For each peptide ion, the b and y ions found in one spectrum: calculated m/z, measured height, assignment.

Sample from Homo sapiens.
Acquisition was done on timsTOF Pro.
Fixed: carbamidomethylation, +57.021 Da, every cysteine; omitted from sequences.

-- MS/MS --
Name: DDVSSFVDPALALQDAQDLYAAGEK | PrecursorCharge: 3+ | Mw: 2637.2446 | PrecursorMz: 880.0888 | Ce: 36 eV
| Ion m/z | RelativeIntensity (%) | ion |
| ----- | ----- | ----- |
| 231.06 | 28 | b2 |
| 330.13 | 100 | b3 |
| 333.18 | 18 | y3 |
| 376.20 | 21 | y7^2 |
| 404.21 | 53 | y4 |
| 417.16 | 50 | b4 |
| 475.25 | 45 | y5 |
| 638.31 | 43 | y6 |
| 651.26 | 47 | b6 |
| 654.81 | 46 | y12^2 |
| 711.35 | 38 | y13^2 |
| 746.87 | 86 | y14^2 |
| 750.33 | 42 | b7 |
| 751.40 | 42 | y7 |
| 803.41 | 30 | y15^2 |
| 865.36 | 8 | b8 |
| 866.43 | 18 | y8 |
| 887.45 | 42 | y17^2 |
| 944.97 | 28 | y18^2 |
| 994.48 | 45 | y9 |
| 994.50 | 62 | y19^2 |
| 1033.45 | 21 | b10 |
| 1065.52 | 50 | y10 |
| 1068.04 | 10 | y20^2 |
| 1111.55 | 20 | y21^2 |
| 1146.53 | 20 | b11 |
| 1155.07 | 28 | y22^2 |
| 1180.55 | 47 | y11 |
| 1217.57 | 31 | b12 |
| 1308.61 | 20 | y12 |
| 1421.69 | 38 | y13 |
| 1492.73 | 30 | y14 |

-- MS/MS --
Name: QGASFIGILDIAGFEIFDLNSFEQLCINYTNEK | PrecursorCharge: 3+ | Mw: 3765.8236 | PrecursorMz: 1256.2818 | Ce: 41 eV
| Ion m/z | RelativeIntensity (%) | ion |
| ----- | ----- | ----- |
| 390.20 | 15 | y3 |
| 491.25 | 52 | y4 |
| 604.31 | 56 | b6 |
| 641.81 | 22 | y10^2 |
| 654.31 | 29 | y5 |
| 661.33 | 27 | b7 |
| 706.33 | 64 | y11^2 |
| 768.35 | 100 | y6 |
| 774.41 | 29 | b8 |
| 881.44 | 58 | y7 |
| 887.50 | 72 | b9 |
| 1041.47 | 28 | y8 |
| 1189.05 | 11 | y19^2 |
| 1262.59 | 28 | y20^2 |
| 1390.74 | 51 | b14 |

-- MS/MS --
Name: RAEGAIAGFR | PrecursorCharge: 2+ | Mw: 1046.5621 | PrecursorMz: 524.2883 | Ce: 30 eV
| Ion m/z | RelativeIntensity (%) | ion |
| ----- | ----- | ----- |
| 322.19 | 27 | y2 |
| 357.19 | 44 | b3 |
| 414.21 | 26 | b4 |
| 450.25 | 46 | y4 |
| 485.25 | 66 | b5 |
| 563.33 | 31 | y5 |
| 598.33 | 53 | b6 |
| 634.37 | 31 | y6 |
| 669.37 | 31 | b7 |
| 691.39 | 46 | y7 |
| 726.39 | 100 | b8 |
| 820.43 | 18 | y8 |
| 873.46 | 29 | b9 |
| 891.47 | 61 | y9 |

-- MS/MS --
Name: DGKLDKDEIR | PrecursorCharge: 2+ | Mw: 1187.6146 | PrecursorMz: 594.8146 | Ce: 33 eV
| Ion m/z | RelativeIntensity (%) | ion |
| ----- | ----- | ----- |
| 288.20 | 60 | y2 |
| 301.15 | 29 | b3 |
| 414.23 | 34 | b4 |
| 417.25 | 34 | y3 |
| 529.26 | 26 | b5 |
| 532.27 | 33 | y4 |
| 657.36 | 11 | b6 |
| 660.37 | 36 | y5 |
| 772.38 | 17 | b7 |
| 775.39 | 53 | y6 |
| 888.48 | 100 | y7 |
| 901.43 | 11 | b8 |

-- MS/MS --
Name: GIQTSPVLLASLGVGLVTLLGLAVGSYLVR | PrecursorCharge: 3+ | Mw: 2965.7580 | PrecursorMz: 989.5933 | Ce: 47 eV
| Ion m/z | RelativeIntensity (%) | ion |
| ----- | ----- | ----- |
| 550.33 | 37 | y4 |
| 694.39 | 86 | y6 |
| 793.46 | 44 | y7 |
| 864.49 | 66 | y8 |
| 1034.60 | 36 | y10 |
| 1067.61 | 100 | b11 |

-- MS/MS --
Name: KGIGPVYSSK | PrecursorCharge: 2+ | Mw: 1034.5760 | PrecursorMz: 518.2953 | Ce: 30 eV
| Ion m/z | RelativeIntensity (%) | ion |
| ----- | ----- | ----- |
| 234.14 | 98 | y2 |
| 299.21 | 55 | b3 |
| 321.18 | 100 | y3 |
| 356.23 | 11 | b4 |
| 484.24 | 52 | y4 |
| 552.35 | 62 | b6 |
| 583.31 | 16 | y5 |
| 680.36 | 25 | y6 |
| 715.41 | 21 | b7 |
| 737.38 | 46 | y7 |
| 802.45 | 9 | b8 |
| 850.47 | 63 | y8 |
| 889.48 | 11 | b9 |
| 907.49 | 34 | y9 |

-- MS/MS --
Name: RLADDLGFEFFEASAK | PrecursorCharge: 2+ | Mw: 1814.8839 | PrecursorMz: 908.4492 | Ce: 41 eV
| Ion m/z | RelativeIntensity (%) | ion |
| ----- | ----- | ----- |
| 305.18 | 74 | y3 |
| 376.22 | 36 | y4 |
| 456.26 | 32 | b4 |
| 505.26 | 100 | y5 |
| 571.28 | 60 | b5 |
| 652.33 | 34 | y6 |
| 684.37 | 60 | b6 |
| 741.39 | 46 | b7 |
| 799.40 | 40 | y7 |
| 888.46 | 11 | b8 |
| 1017.50 | 22 | b9 |
| 1164.57 | 12 | b10 |
| 1311.64 | 29 | b11 |
| 1440.68 | 11 | b12 |

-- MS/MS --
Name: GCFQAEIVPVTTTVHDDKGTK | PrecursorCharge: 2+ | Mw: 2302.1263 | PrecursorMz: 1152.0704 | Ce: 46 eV
| Ion m/z | RelativeIntensity (%) | ion |
| ----- | ----- | ----- |
| 433.28 | 76 | y4 |
| 493.19 | 27 | b4 |
| 548.30 | 100 | y5 |
| 564.22 | 36 | b5 |
| 663.33 | 18 | y6 |
| 693.27 | 43 | b6 |
| 800.39 | 50 | y7 |
| 806.35 | 55 | b7 |
| 899.46 | 12 | y8 |
| 905.42 | 27 | b8 |
| 1398.72 | 14 | y13 |

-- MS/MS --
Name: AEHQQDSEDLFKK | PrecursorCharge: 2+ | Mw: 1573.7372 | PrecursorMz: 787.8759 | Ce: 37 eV
| Ion m/z | RelativeIntensity (%) | ion |
| ----- | ----- | ----- |
| 275.21 | 82 | y2 |
| 338.15 | 13 | b3 |
| 422.28 | 81 | y3 |
| 466.20 | 15 | b4 |
| 535.36 | 49 | y4 |
| 594.26 | 40 | b5 |
| 650.39 | 59 | y5 |
| 709.29 | 60 | b6 |
| 796.32 | 17 | b7 |
| 866.46 | 14 | y7 |
| 925.36 | 54 | b8 |
| 981.49 | 46 | y8 |
| 1040.39 | 54 | b9 |
| 1109.55 | 95 | y9 |
| 1153.48 | 100 | b10 |
| 1237.61 | 76 | y10 |
| 1300.54 | 36 | b11 |

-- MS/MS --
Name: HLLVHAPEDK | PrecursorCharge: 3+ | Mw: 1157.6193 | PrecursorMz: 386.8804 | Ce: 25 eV
| Ion m/z | RelativeIntensity (%) | ion |
| ----- | ----- | ----- |
| 251.15 | 55 | b2 |
| 262.14 | 38 | y2 |
| 300.68 | 49 | b5^2 |
| 364.23 | 84 | b3 |
| 391.18 | 18 | y3 |
| 449.25 | 26 | b8^2 |
| 463.30 | 100 | b4 |
| 488.24 | 47 | y4 |
| 506.76 | 18 | b9^2 |
| 559.27 | 43 | y5 |
| 600.36 | 19 | b5 |
| 671.40 | 20 | b6 |
| 696.33 | 8 | y6 |